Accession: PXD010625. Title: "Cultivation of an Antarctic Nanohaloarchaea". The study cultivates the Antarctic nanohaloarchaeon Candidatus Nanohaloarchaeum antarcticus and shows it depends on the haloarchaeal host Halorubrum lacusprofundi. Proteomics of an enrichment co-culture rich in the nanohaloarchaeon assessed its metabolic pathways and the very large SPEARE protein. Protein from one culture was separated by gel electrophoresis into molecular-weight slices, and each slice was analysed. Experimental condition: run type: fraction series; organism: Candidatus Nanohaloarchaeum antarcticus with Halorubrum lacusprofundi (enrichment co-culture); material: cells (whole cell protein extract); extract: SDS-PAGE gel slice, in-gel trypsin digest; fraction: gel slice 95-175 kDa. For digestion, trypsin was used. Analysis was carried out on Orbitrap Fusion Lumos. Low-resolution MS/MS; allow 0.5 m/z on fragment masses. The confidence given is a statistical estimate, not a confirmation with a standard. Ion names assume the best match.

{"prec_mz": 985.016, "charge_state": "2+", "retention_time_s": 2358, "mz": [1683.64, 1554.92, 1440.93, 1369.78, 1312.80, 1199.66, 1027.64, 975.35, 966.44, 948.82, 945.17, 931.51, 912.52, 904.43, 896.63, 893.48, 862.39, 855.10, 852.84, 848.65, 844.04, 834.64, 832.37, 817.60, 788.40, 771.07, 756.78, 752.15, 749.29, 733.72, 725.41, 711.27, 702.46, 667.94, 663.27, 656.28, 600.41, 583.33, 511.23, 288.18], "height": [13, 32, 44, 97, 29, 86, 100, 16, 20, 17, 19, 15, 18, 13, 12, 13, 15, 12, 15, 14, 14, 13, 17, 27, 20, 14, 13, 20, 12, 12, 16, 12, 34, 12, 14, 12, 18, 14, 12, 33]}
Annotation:
288.18 y2
702.46 y6
817.60 y7
1027.64 y9
1199.66 y10
1312.80 y11
1369.78 y12
1440.93 y13
1554.92 y14
600.41 b6
912.52 y8-H2O
511.23 b5-H2O
583.33 b6-NH3
Rank 1: TLAENAGLD[Carbamidomethyl]PIDSLVDLR (confidence 0.90)
PTMs: carbamidomethylation on D9
Theoretical neutral mass: 1968.0164 Da
Backbone bonds with an ion: 9 of 17
Precursor neutral mass: 1968.017 Da